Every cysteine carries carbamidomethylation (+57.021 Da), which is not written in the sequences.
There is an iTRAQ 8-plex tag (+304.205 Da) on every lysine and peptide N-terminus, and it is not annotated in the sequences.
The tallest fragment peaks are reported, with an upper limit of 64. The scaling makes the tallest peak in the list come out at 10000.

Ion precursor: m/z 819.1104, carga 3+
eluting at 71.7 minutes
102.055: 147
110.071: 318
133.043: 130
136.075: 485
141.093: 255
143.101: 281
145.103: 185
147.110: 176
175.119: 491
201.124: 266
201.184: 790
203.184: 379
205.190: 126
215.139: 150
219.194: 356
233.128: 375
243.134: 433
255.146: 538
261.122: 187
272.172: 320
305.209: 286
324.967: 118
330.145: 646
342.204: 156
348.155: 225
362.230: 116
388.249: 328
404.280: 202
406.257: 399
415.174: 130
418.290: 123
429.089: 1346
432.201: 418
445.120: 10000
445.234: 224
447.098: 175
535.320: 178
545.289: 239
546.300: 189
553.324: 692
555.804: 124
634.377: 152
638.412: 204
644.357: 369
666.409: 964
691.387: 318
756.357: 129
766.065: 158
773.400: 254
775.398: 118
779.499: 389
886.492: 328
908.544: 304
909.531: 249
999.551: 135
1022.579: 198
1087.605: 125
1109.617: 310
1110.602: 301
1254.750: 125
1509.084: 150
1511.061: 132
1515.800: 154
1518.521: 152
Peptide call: TFLLENSPYSLLEVLCPR
Conf.: 0.99
Elemental formula: C105[13C]7H179N26[15N]O32S; Intensity explained: 33%; Cleavages seen: 15 of 17; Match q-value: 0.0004; Source protein: Lysine-specific demethylase 5B (Kdm5b, A0A0G2K3N6); Residues: 1076-1093; Observed mass: 2454.309 Da
Annotated peaks: 102.055 = Imm-E; 133.043 = Imm-C(cam); 136.075 = Imm-Y; 175.119 = y1; 255.146 = y2-NH3; 272.172 = y2; 305.209 = whole tag; 330.145 = int. SPY-H2O; 342.204 = int. LEV; 348.155 = int. SPY; 406.257 = b1; 415.174 = y3-NH3; 432.201 = y3; 535.320 = b2-H2O; 545.289 = y4; 553.324 = b2; 638.412 = a3; 644.357 = y5; 666.409 = b3; 756.357 = y6-NH3; 773.400 = y6; 779.499 = b4; 886.492 = y7; 908.544 = b5; 999.551 = y8; 1022.579 = b6; 1109.617 = b7; 1110.602 = b7 13C

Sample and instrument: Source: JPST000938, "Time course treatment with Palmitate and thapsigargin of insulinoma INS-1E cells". The sample under study is from Rattus rattus. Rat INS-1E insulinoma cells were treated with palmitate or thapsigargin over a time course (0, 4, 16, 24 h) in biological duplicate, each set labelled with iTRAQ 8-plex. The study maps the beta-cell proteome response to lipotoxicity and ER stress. Sample conditions: material: INS-1E insulinoma cells; strain: INS-1E. The proteins underwent trypsin digestion. Fragment spectra were generated by HCD and measured on LTQ Orbitrap Velos.